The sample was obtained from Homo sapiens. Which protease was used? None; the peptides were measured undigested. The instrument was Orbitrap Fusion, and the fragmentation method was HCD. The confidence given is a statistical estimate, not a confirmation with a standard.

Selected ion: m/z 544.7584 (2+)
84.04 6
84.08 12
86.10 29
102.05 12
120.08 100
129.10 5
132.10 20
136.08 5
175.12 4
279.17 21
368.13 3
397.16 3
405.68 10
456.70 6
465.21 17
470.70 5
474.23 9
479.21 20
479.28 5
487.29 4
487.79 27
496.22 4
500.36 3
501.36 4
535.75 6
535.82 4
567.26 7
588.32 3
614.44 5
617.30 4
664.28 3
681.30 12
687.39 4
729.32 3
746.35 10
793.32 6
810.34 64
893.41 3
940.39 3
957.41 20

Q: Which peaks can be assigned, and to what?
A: 132.10 = y1 +L; 279.17 = y2 +F; 496.22 = b4; 567.26 = b5 +A; 681.30 = b6 +N; 810.34 = b7 +E; 405.68 = b7^2; 957.41 = b8 +F; 479.21 = b8^2; 617.30 = b6-64; 664.28 = b6-17; 746.35 = b7-64; 793.32 = b7-17; 397.16 = b7-17^2; 893.41 = b8-64; 940.39 = b8-17; 470.70 = b8-17^2; 535.75 = prec-18^2; 368.13 = int M(ox)GY; 84.04 = E-18 immonium; 84.08 = K-17 immonium; 86.10 = L/I immonium; 102.05 = E immonium; 120.08 = F immonium; 136.08 = Y immonium

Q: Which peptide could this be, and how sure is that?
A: KM(ox)GYANEFL, probability 99%

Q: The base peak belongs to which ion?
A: Peak at m/z 120.08, assigned F immonium: the immonium ion of phenylalanine.

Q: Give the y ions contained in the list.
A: y1 and y2.

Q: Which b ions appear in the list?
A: b4, b5, b6, b7 and b8.